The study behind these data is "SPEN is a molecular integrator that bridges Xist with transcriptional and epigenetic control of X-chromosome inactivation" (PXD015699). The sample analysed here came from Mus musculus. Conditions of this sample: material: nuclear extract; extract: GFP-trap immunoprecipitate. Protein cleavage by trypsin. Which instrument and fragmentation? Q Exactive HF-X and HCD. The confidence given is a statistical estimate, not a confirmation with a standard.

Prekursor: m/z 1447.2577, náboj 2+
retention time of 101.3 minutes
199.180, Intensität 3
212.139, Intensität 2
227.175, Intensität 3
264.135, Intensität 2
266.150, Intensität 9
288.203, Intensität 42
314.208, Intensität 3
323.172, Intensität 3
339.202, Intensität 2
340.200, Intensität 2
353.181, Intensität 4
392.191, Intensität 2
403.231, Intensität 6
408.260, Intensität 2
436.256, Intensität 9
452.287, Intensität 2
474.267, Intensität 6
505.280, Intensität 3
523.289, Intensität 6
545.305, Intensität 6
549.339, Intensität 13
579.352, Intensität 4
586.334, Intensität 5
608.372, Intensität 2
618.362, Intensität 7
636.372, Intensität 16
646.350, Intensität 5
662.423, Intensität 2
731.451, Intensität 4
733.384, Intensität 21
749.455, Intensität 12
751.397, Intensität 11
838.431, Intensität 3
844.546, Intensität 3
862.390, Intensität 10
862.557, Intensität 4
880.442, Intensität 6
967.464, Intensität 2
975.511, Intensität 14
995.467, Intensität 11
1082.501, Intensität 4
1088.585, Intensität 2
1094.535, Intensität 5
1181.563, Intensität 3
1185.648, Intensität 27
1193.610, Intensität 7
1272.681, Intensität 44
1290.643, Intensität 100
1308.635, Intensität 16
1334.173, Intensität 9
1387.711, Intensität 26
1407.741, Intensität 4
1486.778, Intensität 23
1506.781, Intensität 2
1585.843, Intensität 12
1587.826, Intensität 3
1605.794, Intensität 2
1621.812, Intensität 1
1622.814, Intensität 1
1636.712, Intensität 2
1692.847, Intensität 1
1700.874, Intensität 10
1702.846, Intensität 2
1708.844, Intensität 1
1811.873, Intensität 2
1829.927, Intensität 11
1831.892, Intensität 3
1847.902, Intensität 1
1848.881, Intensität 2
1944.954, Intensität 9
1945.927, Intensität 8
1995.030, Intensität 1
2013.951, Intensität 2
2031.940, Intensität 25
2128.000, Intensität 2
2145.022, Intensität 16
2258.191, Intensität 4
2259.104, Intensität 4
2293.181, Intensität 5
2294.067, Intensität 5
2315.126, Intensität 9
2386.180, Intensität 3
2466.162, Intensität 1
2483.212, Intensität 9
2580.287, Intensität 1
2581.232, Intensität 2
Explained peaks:
mz,ion
199.180,a2
227.175,b2
266.150,PPA internal
288.203,y2
314.208,b3
323.172,PPAG internal
339.202,PAGL internal
353.181,SPPA internal
403.231,y3
436.256,PPAGL internal
452.287,PAGLL internal
474.267,y4
545.305,y5
549.339,PPAGLL internal
579.352,b6
618.362,b7-H2O
636.372,b7
646.350,y6
731.451,b8-H2O
733.384,y7
749.455,b8
862.557,b9
975.511,y9
1088.585,y10
1185.648,y11
1193.610,y23++
1272.681,y12
1290.643,y25++
1334.173,y26++
1387.711,y13
1407.741,b14
1486.778,y14
1506.781,b15
1585.843,y15
1621.812,b16
1622.814,b16 isotope
1700.874,y16
1708.844,b17
1811.873,y17-H2O
1829.927,y17
1944.954,y18
2013.951,y19-H2O
2031.940,y19
2128.000,y20-NH3
2145.022,y20
2315.126,y22
2386.180,y23
2483.212,y24
2580.287,y25
Top candidate: ILSPPAGLLSDEDVVDSPILESTAADLR (very high, 99%)
Elemental formula: C126H209N31O46 | Monoisotopic mass: 2892.4968 Da | Precursor mass error: +1.4 ppm | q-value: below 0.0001 | Source protein: Kinesin-like protein KIF20A (Kif20a, P97329) | Position in protein: 5-32 | Observed mass: 2892.501 Da